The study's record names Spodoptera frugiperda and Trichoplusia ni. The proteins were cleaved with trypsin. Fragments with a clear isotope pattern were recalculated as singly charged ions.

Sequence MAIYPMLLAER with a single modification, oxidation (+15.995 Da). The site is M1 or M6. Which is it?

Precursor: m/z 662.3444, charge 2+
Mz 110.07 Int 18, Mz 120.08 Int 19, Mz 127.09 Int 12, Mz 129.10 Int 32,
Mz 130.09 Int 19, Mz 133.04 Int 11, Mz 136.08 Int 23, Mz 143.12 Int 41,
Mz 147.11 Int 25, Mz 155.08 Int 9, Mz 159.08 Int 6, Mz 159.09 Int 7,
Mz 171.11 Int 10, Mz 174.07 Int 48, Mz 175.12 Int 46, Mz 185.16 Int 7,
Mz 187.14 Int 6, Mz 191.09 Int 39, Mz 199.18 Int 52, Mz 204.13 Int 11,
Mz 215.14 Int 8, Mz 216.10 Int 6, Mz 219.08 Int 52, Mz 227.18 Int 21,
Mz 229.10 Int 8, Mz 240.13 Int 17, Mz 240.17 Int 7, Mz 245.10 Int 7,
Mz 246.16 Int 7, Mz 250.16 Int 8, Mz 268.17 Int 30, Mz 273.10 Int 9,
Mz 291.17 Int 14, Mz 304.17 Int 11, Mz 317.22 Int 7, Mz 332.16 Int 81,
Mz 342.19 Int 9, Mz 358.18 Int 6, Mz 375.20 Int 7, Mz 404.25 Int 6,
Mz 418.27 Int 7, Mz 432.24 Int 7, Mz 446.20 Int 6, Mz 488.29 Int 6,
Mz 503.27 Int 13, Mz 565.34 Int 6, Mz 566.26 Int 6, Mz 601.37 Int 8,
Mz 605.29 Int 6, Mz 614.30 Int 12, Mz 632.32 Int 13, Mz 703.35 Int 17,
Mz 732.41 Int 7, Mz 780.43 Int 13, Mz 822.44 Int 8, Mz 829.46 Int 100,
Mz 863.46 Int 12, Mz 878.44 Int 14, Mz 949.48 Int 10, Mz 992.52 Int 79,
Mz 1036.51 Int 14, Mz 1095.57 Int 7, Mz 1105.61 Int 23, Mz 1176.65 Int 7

Ion(s) b3 at 332.16, y7 at 829.46 and y8 at 992.52: match for M1, no match for M6. The site is M1: M[+15.9949]AIYPMLLAER.

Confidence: 99%
Ions assigned:
136.08: imm Y
155.08: b2-CH4SO
175.12: y1
191.09: a2
199.18: int(LL-CO)
219.08: b2
227.18: int(LL)
229.10: int(PM)
268.17: b3-CH4SO
304.17: a3
332.16: b3
342.19: int(PML)
358.18: y3-NH3
375.20: y3
488.29: y4
601.37: y5
732.41: y6
829.46: y7
949.48: b8
992.52: y8
1105.61: y9
1176.65: y10